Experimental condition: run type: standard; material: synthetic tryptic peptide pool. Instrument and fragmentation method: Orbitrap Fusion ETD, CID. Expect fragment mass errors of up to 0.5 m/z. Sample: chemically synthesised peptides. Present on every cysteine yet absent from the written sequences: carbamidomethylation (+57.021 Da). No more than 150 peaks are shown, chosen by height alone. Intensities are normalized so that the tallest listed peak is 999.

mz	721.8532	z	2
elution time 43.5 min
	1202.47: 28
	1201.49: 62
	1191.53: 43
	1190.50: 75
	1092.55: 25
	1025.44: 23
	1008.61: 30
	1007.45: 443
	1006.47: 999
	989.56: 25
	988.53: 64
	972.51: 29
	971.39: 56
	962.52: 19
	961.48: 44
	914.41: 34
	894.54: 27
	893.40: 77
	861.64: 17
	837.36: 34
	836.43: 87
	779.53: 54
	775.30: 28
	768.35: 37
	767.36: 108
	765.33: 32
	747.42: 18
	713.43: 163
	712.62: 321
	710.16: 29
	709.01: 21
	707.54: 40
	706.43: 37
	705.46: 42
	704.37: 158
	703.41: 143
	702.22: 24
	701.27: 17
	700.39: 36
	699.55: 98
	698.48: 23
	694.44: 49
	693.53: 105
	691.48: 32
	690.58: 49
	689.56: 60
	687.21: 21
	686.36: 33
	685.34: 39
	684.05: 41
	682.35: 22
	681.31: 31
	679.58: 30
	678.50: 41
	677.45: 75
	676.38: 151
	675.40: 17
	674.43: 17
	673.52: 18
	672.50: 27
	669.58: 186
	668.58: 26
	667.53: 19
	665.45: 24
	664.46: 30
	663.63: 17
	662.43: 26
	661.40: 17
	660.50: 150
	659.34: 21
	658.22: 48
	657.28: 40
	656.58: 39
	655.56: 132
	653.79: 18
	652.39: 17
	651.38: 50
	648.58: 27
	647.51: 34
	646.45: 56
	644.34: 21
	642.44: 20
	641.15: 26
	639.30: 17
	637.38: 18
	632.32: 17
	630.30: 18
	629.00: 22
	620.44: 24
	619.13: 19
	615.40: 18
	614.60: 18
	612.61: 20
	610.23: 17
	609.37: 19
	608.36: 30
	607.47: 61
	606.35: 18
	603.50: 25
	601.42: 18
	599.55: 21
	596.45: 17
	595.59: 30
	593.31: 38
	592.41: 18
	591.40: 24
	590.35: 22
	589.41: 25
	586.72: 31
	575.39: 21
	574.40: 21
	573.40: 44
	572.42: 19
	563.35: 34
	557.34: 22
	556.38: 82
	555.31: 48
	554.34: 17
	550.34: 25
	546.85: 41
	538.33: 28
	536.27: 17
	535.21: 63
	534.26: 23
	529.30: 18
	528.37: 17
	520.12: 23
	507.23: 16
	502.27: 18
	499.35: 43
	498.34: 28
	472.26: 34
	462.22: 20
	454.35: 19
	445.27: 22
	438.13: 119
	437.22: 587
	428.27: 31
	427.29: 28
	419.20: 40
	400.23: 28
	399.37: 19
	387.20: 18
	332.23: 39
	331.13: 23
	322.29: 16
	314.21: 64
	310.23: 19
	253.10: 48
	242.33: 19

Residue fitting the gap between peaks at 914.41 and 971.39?
Spacing 56.98 -> glycine (G), residue mass 57.02.

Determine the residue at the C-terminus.
Serine, S.

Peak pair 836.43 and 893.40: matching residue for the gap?
That is a gap of 56.97, so it matches glycine (G) (residue mass 57.02).

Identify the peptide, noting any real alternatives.
1) LKTEGFCGLPSFS 99%

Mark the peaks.
253.10 [y2], 419.20 [y4-H2O], 437.22 [y4], 438.13 [y4 13C], 472.26 [b4], 550.34 [y5], 660.50 [b12-H2O^2], 669.58 [b12^2], 676.38 [b6], 677.45 [b6 13C], 712.62 [parent-H2O^2], 767.36 [y7], 768.35 [y7 13C], 836.43 [b7], 837.36 [b7 13C], 893.40 [b8], 894.54 [b8 13C], 914.41 [y8], 971.39 [y9], 972.51 [y9 13C], 988.53 [b9-H2O], 1006.47 [b9], 1007.45 [b9 13C], 1190.50 [b11], 1191.53 [b11 13C], 1201.49 [y11], 1202.47 [y11 13C]

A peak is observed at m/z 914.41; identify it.
The annotation at m/z 914.41 is y8, which stands for the last 8 residues (FCGLPSFS), charge 1+.

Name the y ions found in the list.
y2, y4, y5, y7, y8, y9 and y11.

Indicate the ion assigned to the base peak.
m/z 1006.47 is assigned as b9, that is, the first 9 residues (LKTEGFCGL), charge 1+.

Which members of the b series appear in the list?
b4, b6, b7, b8, b9, b11 and b12.